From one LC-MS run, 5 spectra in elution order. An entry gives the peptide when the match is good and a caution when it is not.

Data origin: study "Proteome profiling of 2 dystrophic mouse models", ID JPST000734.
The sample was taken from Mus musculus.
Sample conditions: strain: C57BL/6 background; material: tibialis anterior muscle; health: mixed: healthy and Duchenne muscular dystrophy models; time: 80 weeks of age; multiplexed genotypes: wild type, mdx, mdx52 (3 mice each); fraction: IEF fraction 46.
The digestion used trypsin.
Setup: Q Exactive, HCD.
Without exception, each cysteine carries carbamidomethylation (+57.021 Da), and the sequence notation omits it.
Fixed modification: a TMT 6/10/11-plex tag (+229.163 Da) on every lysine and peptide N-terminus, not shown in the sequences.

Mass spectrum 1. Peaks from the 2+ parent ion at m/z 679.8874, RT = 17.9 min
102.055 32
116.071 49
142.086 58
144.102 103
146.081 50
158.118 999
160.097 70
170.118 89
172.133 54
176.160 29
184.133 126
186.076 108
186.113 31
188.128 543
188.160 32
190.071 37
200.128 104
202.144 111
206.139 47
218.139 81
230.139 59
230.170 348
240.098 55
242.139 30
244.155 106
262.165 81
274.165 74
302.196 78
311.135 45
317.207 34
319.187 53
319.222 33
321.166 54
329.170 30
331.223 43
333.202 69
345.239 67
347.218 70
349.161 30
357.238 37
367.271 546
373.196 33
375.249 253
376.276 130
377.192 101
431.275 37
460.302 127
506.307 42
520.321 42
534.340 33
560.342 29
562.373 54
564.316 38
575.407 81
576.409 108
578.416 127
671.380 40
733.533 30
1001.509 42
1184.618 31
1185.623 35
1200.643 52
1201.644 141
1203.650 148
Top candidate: unknown
Precursor neutral mass: 1357.760 Da

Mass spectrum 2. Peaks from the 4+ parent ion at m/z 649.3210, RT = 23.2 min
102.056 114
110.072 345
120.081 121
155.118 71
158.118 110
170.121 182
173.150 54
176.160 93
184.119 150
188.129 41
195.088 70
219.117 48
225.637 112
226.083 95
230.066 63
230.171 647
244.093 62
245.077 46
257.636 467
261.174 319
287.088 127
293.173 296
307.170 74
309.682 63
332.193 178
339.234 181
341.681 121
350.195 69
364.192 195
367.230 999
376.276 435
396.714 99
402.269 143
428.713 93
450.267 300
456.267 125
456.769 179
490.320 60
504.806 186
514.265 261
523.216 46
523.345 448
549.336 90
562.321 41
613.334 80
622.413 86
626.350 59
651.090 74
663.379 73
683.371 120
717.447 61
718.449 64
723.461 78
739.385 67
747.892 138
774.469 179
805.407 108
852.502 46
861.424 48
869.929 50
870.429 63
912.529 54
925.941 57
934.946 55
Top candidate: HM[Oxidation]VNEEDENQDRETVFK 0.99
Error: +2.5 ppm
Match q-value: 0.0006
From protein: Nexilin (Nexn, Q7TPW1)
Precursor neutral mass: 2593.255 Da
Residues the ladder does not order: none
Peak identities: 376.276 is y1 | 523.345 is y2 | 622.413 is y3 | 723.461 is y4 | 852.502 is y5 | 504.806 is y6^2 | 562.321 is y7^2 | 626.350 is y8^2 | 683.371 is y9^2 | 747.892 is y10^2 | 805.407 is y11^2 | 869.929 is y12^2 | 367.230 is b1 | 184.119 is b1^2 | 514.265 is b2 | 257.636 is b2^2 | 613.334 is b3 | 307.170 is b3^2 | 364.192 is b4^2 | 428.713 is b5^2 | 739.385 is y10-NH3^2 | 925.941 is y13-NH3^2 | 450.267 is b2-CH4SO | 549.336 is b3-CH4SO | 663.379 is b4-CH4SO | 339.234 is a1 | 226.083 is internal NE-H2O | 244.093 is internal NE | 245.077 is internal ED | 102.056 is Imm-E | 110.072 is Imm-H | 120.081 is Imm-F | 230.171 is tag ion | 870.429 is y12^2 13C

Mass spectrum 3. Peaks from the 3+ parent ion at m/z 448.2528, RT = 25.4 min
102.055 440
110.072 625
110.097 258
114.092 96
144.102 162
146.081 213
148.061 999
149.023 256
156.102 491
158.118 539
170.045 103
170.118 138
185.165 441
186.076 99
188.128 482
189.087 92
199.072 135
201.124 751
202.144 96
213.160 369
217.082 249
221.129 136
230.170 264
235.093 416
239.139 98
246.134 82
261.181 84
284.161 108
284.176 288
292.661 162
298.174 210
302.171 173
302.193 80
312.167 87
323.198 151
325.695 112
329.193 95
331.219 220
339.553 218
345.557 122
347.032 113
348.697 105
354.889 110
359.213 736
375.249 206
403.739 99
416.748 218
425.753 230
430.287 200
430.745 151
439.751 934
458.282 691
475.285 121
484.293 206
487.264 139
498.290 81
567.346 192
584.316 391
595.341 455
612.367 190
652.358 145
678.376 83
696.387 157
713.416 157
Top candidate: unidentified
Precursor neutral mass: 1341.737 Da

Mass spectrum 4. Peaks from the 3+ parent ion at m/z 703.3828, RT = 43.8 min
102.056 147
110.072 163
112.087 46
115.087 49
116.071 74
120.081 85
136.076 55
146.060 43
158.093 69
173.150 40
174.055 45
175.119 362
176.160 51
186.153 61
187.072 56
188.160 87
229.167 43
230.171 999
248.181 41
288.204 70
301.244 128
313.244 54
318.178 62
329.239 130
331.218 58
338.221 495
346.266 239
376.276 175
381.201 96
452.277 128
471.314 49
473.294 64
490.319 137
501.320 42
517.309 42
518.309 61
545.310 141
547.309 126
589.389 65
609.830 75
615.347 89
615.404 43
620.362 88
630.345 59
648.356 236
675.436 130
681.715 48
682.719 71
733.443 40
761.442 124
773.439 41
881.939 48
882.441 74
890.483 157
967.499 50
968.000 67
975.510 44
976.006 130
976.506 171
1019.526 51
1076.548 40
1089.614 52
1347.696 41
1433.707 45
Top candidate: no peptide assigned
Precursor neutral mass: 2107.127 Da

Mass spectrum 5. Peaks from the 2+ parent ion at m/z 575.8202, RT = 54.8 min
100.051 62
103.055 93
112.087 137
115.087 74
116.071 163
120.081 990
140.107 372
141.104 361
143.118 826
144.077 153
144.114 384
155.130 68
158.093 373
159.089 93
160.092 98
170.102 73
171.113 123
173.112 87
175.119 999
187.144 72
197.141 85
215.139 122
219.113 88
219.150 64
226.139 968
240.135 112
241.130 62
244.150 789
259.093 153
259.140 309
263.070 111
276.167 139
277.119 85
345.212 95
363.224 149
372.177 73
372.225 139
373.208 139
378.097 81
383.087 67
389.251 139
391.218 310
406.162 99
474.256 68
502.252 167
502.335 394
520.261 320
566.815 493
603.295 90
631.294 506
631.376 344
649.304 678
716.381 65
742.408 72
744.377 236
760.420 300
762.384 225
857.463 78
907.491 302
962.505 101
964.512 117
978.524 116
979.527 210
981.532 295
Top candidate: MQCILTR 0.50
Precursor neutral mass: 1149.626 Da
Peak identities: 175.119 is y1 | 276.167 is y2 | 389.251 is y3 | 502.335 is y4 | 649.304 is b3 | 762.384 is b4 | 158.093 is y1-NH3 | 259.140 is y2-NH3 | 372.225 is y3-NH3 | 631.294 is b3-H2O | 744.377 is b4-H2O | 857.463 is b5-H2O | 566.815 is precursor-H2O^2 | 112.087 is Imm-R-NH3